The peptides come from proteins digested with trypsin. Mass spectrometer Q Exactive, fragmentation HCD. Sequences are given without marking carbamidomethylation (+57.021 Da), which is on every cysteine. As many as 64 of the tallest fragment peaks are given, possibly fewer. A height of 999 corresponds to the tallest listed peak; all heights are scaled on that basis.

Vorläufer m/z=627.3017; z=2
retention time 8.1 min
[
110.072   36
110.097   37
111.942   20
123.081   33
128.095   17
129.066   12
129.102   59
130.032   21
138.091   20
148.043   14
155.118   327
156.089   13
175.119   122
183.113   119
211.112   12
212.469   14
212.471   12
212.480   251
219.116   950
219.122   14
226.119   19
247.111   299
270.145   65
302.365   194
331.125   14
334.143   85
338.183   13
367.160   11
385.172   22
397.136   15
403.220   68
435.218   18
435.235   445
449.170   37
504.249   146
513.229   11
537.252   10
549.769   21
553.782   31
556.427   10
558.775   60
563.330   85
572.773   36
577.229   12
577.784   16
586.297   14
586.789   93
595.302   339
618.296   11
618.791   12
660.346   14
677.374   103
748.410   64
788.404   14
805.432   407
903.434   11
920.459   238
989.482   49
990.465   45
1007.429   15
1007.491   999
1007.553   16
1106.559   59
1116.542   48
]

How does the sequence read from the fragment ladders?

At charge 2+, a precursor m/z of 627.3017 gives a neutral mass of 1252.589 Da.

y fragments, read from the C-terminus, starting with one water and one proton (19.018):
y1 175.119: +156.101 = R
y2 338.183: +163.064 = Y
y3 435.235: +97.052 = P
y4 563.330: +128.095 = K
y5 677.374: +114.044 = N
y6 748.410: +71.036 = A
y7 805.432: +57.022 = G
y8 920.459: +115.027 = D
y9 1007.491: +87.032 = S
y10 1106.559: +99.068 = V
From the final y ion to the full peptide (MH+): 147.04 = M(+15.99)

The b series goes from the N-terminus, and its starting value is a proton (1.007):
b2 247.111: +246.104 = a gap (could be M(+15.99) + V, in either order)
b3 334.143: +87.032 = S
b4 449.170: +115.027 = D
b? 577.229: +128.059 = a gap (could be Q, or A + G, in either order)

The matching peptide is M[Oxidation]VSDGANKPYR; 1252.587 Da is its calculated mass.

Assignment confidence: 99%
Peaks accounted for: internal-GA = 129.066, y1 = 175.119, b2-CH4SO = 183.113, a2 = 219.116, b2 = 247.111, b3-CH4SO = 270.145, internal-SDGA = 331.125, b3 = 334.143, y2 = 338.183, b4-CH4SO = 385.172, y7++ = 403.220, y3 = 435.235, b4 = 449.170, y9++ = 504.249, b6-CH4SO = 513.229, y10++ = 553.782, y4 = 563.330, b6 = 577.229, parent-CH4SO++ = 595.302, parent-H2O++ = 618.296, parent-NH3++ = 618.791, y5-NH3 = 660.346, y5 = 677.374, y6 = 748.410, y7-NH3 = 788.404, y7 = 805.432, y8-NH3 = 903.434, y8 = 920.459, y9-H2O = 989.482, y9-NH3 = 990.465, y9 = 1007.491, y10 = 1106.559